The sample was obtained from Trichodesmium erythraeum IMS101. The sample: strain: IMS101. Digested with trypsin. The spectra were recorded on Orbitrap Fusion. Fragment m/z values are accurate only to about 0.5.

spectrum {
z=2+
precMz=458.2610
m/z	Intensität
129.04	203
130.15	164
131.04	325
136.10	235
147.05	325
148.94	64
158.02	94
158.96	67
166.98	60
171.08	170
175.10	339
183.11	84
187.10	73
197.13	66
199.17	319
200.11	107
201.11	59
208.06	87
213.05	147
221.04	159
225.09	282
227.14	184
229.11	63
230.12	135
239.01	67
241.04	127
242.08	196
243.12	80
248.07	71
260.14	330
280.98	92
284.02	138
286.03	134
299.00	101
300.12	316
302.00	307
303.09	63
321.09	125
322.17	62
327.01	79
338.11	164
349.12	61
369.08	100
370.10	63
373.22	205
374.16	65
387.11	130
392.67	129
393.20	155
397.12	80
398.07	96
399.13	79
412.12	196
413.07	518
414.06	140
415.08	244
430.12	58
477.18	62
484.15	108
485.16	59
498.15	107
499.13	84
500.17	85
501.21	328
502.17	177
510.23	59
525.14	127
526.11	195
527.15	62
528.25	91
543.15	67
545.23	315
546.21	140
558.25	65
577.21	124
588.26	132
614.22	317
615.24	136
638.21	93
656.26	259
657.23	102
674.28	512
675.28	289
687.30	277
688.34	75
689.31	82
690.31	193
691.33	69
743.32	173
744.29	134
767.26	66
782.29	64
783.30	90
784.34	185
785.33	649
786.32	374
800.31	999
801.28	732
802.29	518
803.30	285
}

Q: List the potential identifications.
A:
1. IQEGDLLK, probability 99%

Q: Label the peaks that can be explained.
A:
  147.05 y(1)
  260.14 y(2)
  373.22 y(3)
  545.23 y(5)
  674.28 y(6)
  242.08 b(2)
  543.15 b(5)
  656.26 b(6)
  129.04 y(1)-H2O
  528.25 y(5)-NH3
  784.34 y(7)-H2O
  225.09 b(2)-NH3
  525.14 b(5)-H2O
  526.11 b(5)-NH3
  638.21 b(6)-H2O
  374.16 y(3) M+1
  527.15 b(5)-NH3 M+1
  546.21 y(5) M+1
  657.23 b(6) M+1
  675.28 y(6) M+1

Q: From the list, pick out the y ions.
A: y1, y2, y3, y5 and y6.

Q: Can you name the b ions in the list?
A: b2, b5 and b6.

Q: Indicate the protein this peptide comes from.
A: Nitroreductase domain-containing protein (Tery_4337, Q10WP5), residues 278 to 285.